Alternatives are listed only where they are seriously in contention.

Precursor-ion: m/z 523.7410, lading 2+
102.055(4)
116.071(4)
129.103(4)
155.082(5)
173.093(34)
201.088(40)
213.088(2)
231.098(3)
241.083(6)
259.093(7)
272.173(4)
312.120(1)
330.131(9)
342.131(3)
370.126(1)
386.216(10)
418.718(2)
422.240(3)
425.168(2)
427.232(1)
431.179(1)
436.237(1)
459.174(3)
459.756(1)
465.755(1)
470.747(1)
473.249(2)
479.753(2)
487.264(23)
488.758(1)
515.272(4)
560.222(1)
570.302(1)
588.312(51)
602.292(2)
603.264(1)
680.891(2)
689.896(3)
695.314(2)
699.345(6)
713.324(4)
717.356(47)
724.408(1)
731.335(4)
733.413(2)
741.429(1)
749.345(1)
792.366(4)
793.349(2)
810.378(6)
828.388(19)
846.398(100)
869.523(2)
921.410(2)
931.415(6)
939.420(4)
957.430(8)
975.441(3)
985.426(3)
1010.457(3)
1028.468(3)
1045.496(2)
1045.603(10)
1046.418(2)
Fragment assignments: imm(E) (102.055), y1 (116.071), a2 (173.093), b2 (201.088), internal ET-H2O (213.088), internal ET (231.098), internal EE-H2O (241.083), internal EE (259.093), y2 (272.173), b3-H2O (312.120), b3 (330.131), y3 (386.216), a4 (431.179), b4 (459.174), internal TTNR (473.249), y4 (487.264), b5 (560.222), y5-H2O (570.302), y5 (588.312), y6-H2O (699.345), y6 (717.356), y7-H2O (828.388), y7 (846.398), b8 (931.415), y8-H2O (957.430), y8 (975.441)
Best match: AEEETTNRP
Assignment confidence: 99%
Close rivals: nothing close
Modified residues: none; Elemental formula: C41H67N13O19; Calculated monoisotopic mass: 1045.4676 Da; Explained intensity: 80%; Backbone bonds with an ion: 8 of 8; Observed mass: 1045.467 Da

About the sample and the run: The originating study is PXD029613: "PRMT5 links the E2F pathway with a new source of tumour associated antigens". organism=Homo sapiens. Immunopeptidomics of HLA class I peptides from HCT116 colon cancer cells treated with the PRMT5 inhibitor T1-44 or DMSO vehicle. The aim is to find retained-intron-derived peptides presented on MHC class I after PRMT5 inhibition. The sample: strain: HCT116; material: colon cancer cells. The peptides went into the measurement without being digested by a protease. The spectra were recorded on Orbitrap Fusion Lumos.